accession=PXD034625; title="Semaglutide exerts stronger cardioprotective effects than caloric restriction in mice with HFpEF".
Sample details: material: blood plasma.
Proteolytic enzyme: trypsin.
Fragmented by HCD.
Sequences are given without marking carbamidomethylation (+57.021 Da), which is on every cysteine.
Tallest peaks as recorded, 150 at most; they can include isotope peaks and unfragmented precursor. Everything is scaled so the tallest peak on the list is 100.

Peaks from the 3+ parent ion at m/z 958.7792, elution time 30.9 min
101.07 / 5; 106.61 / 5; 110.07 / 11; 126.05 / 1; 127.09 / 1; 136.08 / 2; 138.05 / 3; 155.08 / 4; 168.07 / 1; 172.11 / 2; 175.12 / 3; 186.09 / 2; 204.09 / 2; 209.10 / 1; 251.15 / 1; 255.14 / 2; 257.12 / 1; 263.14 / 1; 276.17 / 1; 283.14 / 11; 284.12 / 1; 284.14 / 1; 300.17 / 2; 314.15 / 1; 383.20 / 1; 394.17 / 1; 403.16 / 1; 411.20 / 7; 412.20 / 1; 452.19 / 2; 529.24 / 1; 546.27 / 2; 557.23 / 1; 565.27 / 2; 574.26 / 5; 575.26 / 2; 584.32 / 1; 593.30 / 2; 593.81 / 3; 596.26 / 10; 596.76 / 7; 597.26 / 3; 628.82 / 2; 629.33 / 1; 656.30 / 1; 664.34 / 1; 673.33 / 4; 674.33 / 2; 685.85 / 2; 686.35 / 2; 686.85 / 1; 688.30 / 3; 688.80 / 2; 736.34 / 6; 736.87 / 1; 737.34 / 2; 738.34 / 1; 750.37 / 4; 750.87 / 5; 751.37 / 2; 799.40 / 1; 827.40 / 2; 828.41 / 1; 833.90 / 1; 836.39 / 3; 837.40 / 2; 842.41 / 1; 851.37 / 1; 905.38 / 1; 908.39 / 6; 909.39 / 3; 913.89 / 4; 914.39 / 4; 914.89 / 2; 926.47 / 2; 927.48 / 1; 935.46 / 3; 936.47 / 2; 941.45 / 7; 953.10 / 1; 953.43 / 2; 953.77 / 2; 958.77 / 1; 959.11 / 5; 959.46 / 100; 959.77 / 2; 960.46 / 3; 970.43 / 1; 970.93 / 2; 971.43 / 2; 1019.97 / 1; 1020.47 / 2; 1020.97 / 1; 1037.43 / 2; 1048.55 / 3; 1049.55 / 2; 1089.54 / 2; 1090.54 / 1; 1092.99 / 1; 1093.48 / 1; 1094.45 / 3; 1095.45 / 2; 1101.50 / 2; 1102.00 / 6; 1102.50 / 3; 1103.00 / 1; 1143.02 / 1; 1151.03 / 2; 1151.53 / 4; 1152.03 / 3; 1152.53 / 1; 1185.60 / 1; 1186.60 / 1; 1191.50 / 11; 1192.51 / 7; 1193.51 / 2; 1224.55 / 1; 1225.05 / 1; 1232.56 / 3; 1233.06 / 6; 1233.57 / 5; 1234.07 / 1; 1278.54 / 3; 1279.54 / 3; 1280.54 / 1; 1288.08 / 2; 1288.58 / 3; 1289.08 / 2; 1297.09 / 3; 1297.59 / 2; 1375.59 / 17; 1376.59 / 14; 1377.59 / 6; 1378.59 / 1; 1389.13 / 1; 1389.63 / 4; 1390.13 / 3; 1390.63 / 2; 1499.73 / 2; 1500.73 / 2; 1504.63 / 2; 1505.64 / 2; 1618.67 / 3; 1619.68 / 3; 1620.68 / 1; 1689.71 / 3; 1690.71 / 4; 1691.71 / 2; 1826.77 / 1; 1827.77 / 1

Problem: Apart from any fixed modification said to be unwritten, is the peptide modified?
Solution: No, there is none to report.

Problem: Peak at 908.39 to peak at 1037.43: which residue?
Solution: Observed difference: 129.04. Matching residue: glutamate (E). Residue mass: 129.04.

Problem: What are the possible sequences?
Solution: PGQQYVYVLHANEPSPGEGDSNCVTR [near certain]

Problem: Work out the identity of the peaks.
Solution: 101.07 -> immonium Q, 110.07 -> immonium H, 127.09 -> a2, 136.08 -> immonium Y, 155.08 -> b2, 175.12 -> y1, 186.09 -> int. GQ, 209.10 -> int. HA, 251.15 -> int. LH, 255.14 -> a3, 257.12 -> int. QQ, 263.14 -> int. YV, 276.17 -> y2, 283.14 -> b3, 284.12 -> int. PGE, 284.14 -> b3 iso1, 314.15 -> int. GQQ, 383.20 -> a4, 394.17 -> b4-NH3, 411.20 -> b4, 412.20 -> b4 iso1, 452.19 -> int. HANE, 546.27 -> a5, 557.23 -> b5-NH3, 574.26 -> b5, 575.26 -> b5 iso1, 593.30 -> b10^2+, 593.81 -> b10^2+ iso1, 596.26 -> y11^2+, 596.76 -> y11^2+ iso1, 597.26 -> y11^2+ iso2, 628.82 -> b11^2+, 629.33 -> b11^2+ iso1, 656.30 -> b6-NH3, 673.33 -> b6, 674.33 -> b6 iso1, 685.85 -> b12^2+, 686.35 -> b12^2+ iso1, 686.85 -> b12^2+ iso2, 688.30 -> y13^2+, 688.80 -> y13^2+ iso1, 736.34 -> y6, 737.34 -> y6 iso1, 738.34 -> y6 iso2, 750.37 -> b13^2+, 750.87 -> b13^2+ iso1, 751.37 -> b13^2+ iso2, 833.90 -> b15-NH3^2+, 836.39 -> b7, 837.40 -> b7 iso1, 842.41 -> b15^2+, 851.37 -> y7, 905.38 -> y17-NH3^2+, 908.39 -> y8, 909.39 -> y8 iso1, 913.89 -> y17^2+, 914.39 -> y17^2+ iso1, 914.89 -> y17^2+ iso2, 935.46 -> b8, 936.47 -> b8 iso1, 953.10 -> prec-NH3^3+, 953.43 -> prec-NH3^3+ iso1, 953.77 -> prec-NH3^3+ iso2, 958.77 -> prec^3+, 970.43 -> y18^2+, 970.93 -> y18^2+ iso1, 971.43 -> y18^2+ iso2, 1019.97 -> y19^2+, 1020.47 -> y19^2+ iso1, 1020.97 -> y19^2+ iso2, 1037.43 -> y9, 1048.55 -> b9, 1049.55 -> b9 iso1, 1092.99 -> y20-NH3^2+, 1093.48 -> y20-NH3^2+ iso1, 1094.45 -> y10, 1095.45 -> y10 iso1, 1101.50 -> y20^2+, 1102.00 -> y20^2+ iso1, 1102.50 -> y20^2+ iso2, 1103.00 -> y20^2+ iso3, 1151.03 -> y21^2+, 1151.53 -> y21^2+ iso1, 1152.03 -> y21^2+ iso2, 1152.53 -> y21^2+ iso3, 1185.60 -> b10, 1186.60 -> b10 iso1, 1191.50 -> y11, 1192.51 -> y11 iso1, 1193.51 -> y11 iso2, 1232.56 -> y22^2+, 1233.06 -> y22^2+ iso1, 1233.57 -> y22^2+ iso2, 1234.07 -> y22^2+ iso3, 1278.54 -> y12, 1279.54 -> y12 iso1, 1280.54 -> y12 iso2, 1288.08 -> y23-NH3^2+, 1288.58 -> y23-NH3^2+ iso1, 1289.08 -> y23-NH3^2+ iso2, 1375.59 -> y13, 1376.59 -> y13 iso1, 1377.59 -> y13 iso2, 1378.59 -> y13 iso3, 1389.13 -> y25^2+, 1499.73 -> b13, 1500.73 -> b13 iso1, 1504.63 -> y14, 1505.64 -> y14 iso1, 1618.67 -> y15, 1619.68 -> y15 iso1, 1620.68 -> y15 iso2, 1689.71 -> y16, 1690.71 -> y16 iso1, 1691.71 -> y16 iso2, 1826.77 -> y17, 1827.77 -> y17 iso1